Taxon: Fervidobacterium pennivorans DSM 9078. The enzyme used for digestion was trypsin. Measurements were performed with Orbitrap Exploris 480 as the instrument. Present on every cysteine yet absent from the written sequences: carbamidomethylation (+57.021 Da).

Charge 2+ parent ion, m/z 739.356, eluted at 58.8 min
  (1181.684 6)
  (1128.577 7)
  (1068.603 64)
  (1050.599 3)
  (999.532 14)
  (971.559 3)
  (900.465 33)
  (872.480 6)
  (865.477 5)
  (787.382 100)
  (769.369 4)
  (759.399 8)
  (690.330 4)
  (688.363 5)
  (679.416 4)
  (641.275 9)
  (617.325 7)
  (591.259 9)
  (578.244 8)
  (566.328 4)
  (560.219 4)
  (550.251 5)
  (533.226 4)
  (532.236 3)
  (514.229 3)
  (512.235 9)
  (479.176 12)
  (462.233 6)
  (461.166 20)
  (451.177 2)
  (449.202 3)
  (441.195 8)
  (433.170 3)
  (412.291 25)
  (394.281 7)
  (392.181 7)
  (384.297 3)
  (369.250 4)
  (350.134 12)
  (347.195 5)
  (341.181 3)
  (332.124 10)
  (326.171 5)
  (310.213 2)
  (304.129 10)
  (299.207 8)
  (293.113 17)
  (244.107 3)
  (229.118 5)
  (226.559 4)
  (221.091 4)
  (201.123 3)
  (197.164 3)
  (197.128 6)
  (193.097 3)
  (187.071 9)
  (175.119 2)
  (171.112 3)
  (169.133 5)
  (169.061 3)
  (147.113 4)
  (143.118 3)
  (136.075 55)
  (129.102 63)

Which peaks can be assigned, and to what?
129.10 [y1-H2O], 136.08 [immonium Y], 147.11 [y1], 169.06 [b2-H2O], 169.13 [int. PV-CO], 187.07 [b2], 193.10 [int. GY-CO], 197.13 [int. PV], 201.12 [int. EV-CO], 221.09 [int. GY], 229.12 [int. EV], 293.11 [int. YE], 310.21 [int. VIP], 326.17 [int. PVE], 332.12 [b3-H2O], 347.20 [y3], 350.13 [b3], 392.18 [int. YEV], 441.20 [int. PVED], 449.20 [int. GYEV], 461.17 [b4-H2O], 479.18 [b4], 512.24 [int. PVEDA], 550.25 [a5], 578.24 [b5], 591.26 [y5], 641.28 [int. PVEDAE], 690.33 [y6], 769.37 [y7-H2O], 787.38 [y7], 900.47 [y8], 999.53 [y9], 1128.58 [y10]

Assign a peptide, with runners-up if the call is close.
EGYEVIPVEDAEK
Est. probability: 0.99

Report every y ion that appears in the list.
y1, y3, y5, y6, y7, y8, y9 and y10.

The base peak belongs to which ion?
The ion at m/z 787.382 is y7, corresponding to the last 7 residues (PVEDAEK), charge 1+.